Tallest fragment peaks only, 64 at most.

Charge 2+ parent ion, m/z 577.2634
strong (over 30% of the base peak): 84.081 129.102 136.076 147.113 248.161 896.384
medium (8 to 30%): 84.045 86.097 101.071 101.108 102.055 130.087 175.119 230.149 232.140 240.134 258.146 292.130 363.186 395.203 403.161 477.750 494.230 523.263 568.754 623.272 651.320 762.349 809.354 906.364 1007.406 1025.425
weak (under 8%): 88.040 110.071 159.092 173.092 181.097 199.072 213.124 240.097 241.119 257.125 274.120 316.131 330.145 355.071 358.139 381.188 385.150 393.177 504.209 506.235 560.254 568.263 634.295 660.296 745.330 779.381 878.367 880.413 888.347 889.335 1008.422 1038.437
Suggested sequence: KESWEMDTK
Assignment confidence: 0.99
Mods: none | Calculated mass: 1152.5121 Da | Precursor error: +0.1 ppm | Matched intensity: 66% | Source protein: Peptidyl-prolyl cis-trans isomerase FKBP5 (FKBP5, Q13451) | Taxon: Homo sapiens
Peak assignments:
- imm E-H2O, 84.045
- imm K-NH3, 84.081
- imm D, 88.040
- a1, 101.108
- imm E, 102.055
- y1-H2O, 129.102
- y1-NH3, 130.087
- y1, 147.113
- imm W, 159.092
- a2, 230.149
- b2-H2O, 240.134
- b2-NH3, 241.119
- y2, 248.161
- b4-H2O^2, 257.125
- b2, 258.146
- y3, 363.186
- internal ESW-H2O, 385.150
- internal ESW, 403.161
- y4, 494.230
- b8^2, 504.209
- p-H2O^2, 568.263
- p-NH3^2, 568.754
- y5, 623.272
- b5, 660.296
- y6, 809.354
- y7-H2O, 878.367
- b7-H2O, 888.347
- b7-NH3, 889.335
- y7, 896.384
- b7, 906.364
- b8, 1007.406
- y8, 1025.425

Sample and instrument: The analysed material came from Homo sapiens. Experimental condition: run type: fraction series; strain: Hep3B; material: cells; health: hepatocellular carcinoma; method: Q Exactive, data-dependent LC-MS/MS; fraction: fraction 17. Dissociation method: HCD.